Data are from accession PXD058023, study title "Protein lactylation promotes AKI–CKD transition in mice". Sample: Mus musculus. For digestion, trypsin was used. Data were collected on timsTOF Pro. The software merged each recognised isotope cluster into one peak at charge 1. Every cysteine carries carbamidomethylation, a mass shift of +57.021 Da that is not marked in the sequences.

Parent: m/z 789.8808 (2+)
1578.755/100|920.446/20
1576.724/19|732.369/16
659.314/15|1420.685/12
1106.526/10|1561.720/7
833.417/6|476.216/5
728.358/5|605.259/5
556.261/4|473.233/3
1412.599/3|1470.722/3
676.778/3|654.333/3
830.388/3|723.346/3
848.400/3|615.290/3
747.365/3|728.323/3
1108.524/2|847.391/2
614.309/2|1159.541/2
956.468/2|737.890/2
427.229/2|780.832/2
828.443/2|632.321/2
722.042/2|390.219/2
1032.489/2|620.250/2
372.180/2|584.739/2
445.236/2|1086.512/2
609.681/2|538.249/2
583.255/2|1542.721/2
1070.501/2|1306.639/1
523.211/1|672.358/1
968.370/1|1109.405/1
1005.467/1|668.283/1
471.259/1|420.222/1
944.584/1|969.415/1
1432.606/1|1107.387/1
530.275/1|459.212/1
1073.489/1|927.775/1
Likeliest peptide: SANK(lac)WSTPSGASWK 75%; none of these 25%
Observed mass: 1577.747 Da
Ions assigned:
420.222  y3
732.369  y7
833.417  y8
920.446  y9
1106.526  y10
1306.639  y11
1420.685  y12
473.233  b4
659.314  b5
847.391  b7
1159.541  b11
530.275  y5-H2O
728.323  b6-H2O
1070.501  b10-H2O
445.236  a4
1578.755  precursor